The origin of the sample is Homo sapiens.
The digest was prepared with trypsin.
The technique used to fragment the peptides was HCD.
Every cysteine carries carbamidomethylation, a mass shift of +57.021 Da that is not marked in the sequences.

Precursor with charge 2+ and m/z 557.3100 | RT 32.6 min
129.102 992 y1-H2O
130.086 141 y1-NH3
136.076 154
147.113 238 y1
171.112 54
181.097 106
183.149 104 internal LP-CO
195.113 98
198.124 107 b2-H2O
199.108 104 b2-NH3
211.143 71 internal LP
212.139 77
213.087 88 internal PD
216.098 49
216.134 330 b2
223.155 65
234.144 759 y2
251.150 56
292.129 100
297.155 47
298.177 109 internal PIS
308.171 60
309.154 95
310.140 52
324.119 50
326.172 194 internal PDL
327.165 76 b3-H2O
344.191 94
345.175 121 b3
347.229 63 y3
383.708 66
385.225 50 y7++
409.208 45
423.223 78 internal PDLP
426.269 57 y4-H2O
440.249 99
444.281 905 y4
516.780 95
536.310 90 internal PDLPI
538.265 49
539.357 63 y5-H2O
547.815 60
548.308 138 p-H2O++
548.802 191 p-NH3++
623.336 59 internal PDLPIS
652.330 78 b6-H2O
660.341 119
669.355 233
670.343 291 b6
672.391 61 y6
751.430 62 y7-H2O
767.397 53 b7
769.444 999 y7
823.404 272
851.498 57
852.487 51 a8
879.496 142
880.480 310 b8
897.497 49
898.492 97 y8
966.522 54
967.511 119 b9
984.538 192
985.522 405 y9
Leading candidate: KSQ[+0.9840]PDLPISK (confidence 0.80) or KSQPDLPISK picked at isotope +1 (confidence 0.20)
Source protein: Lymphocyte-specific protein 1 (LSP1, P33241); Species: Homo sapiens; Observed mass: 1112.605 Da